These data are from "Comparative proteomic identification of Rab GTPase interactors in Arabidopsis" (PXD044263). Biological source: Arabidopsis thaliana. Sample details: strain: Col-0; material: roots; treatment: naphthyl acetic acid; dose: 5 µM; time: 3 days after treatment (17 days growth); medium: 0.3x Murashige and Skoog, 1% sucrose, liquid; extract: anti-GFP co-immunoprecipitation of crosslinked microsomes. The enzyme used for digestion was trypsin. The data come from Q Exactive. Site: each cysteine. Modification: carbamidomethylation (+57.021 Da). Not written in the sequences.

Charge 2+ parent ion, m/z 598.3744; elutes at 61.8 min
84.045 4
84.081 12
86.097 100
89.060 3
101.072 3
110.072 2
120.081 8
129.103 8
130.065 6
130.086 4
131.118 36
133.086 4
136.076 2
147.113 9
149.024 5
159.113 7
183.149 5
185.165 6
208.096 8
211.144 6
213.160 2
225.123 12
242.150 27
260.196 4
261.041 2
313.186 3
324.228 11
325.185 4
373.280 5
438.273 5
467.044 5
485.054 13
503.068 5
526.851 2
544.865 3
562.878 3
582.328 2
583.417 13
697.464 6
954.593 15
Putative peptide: LQASVNPLLLK - confident
Chemical formula: C55H98N14O15; Theoretical neutral mass: 1194.7336 Da; Explained intensity: 68%; Measured neutral mass: 1194.734 Da; Residues whose order the peaks leave open: L1-Q2, S4-V5, P7-L8
Peak annotations: 147.11 (y1) | 260.20 (y2) | 373.28 (y3) | 583.42 (y5) | 697.46 (y6) | 954.59 (y9) | 242.15 (b2) | 313.19 (b3) | 129.10 (y1-H2O) | 130.09 (y1-NH3) | 225.12 (b2-NH3) | 183.15 (internal-PL-CO) | 211.14 (internal-PL) | 324.23 (internal-PLL) | 325.19 (internal-NPL) | 438.27 (internal-NPLL) | 84.05 (Imm-Q-NH3) | 84.08 (Imm-K-NH3) | 86.10 (Imm-L/I) | 101.07 (Imm-Q)